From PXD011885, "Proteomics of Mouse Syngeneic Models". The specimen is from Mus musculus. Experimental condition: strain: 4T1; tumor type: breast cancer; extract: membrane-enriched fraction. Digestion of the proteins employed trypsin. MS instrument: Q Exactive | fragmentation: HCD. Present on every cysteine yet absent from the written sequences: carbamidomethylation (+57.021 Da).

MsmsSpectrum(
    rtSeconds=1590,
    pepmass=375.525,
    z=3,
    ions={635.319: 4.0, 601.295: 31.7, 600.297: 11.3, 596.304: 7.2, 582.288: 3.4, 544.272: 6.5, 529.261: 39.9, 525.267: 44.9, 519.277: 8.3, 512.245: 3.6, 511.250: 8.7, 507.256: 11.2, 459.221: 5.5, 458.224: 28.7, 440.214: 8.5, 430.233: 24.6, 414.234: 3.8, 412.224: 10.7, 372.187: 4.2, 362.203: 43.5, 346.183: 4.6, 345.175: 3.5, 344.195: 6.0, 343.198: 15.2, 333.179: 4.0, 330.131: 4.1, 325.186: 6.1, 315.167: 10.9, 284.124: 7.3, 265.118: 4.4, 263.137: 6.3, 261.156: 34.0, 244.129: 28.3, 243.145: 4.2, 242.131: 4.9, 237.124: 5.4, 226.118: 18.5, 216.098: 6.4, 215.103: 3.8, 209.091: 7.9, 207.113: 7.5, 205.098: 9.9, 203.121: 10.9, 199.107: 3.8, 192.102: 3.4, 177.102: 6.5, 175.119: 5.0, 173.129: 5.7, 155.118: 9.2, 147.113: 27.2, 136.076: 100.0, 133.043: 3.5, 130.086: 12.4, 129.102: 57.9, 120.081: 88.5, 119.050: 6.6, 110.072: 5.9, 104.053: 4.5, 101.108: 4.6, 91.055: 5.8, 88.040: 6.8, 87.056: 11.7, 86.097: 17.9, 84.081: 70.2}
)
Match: KDVDAAYTNK, probability 99%
Modified residues: none
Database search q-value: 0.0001
Taxon: Mus musculus
Residues whose order the peaks leave open: K1-D2
Ion assignments:
| m/z | ion |
|---|---|
| 84.08 | imm. K-NH3 |
| 87.06 | imm. N |
| 88.04 | imm. D |
| 101.11 | a1 |
| 129.10 | y1-H2O |
| 130.09 | y1-NH3 |
| 136.08 | imm. Y |
| 147.11 | y1 |
| 215.10 | internal-DV |
| 216.10 | internal-TN |
| 226.12 | b2-H2O |
| 237.12 | internal-YT-CO |
| 243.15 | y2-H2O |
| 244.13 | b2 |
| 261.16 | y2 |
| 263.14 | y4 2+ |
| 265.12 | internal-YT |
| 325.19 | b3-H2O |
| 330.13 | internal-DVD |
| 343.20 | b3 |
| 344.20 | y3-H2O |
| 345.18 | y3-NH3 |
| 362.20 | y3 |
| 430.23 | a4 |
| 440.21 | b4-H2O |
| 458.22 | b4 |
| 507.26 | y4-H2O |
| 511.25 | b5-H2O |
| 525.27 | y4 |
| 529.26 | b5 |
| 582.29 | b6-H2O |
| 596.30 | y5 |
| 600.30 | b6 |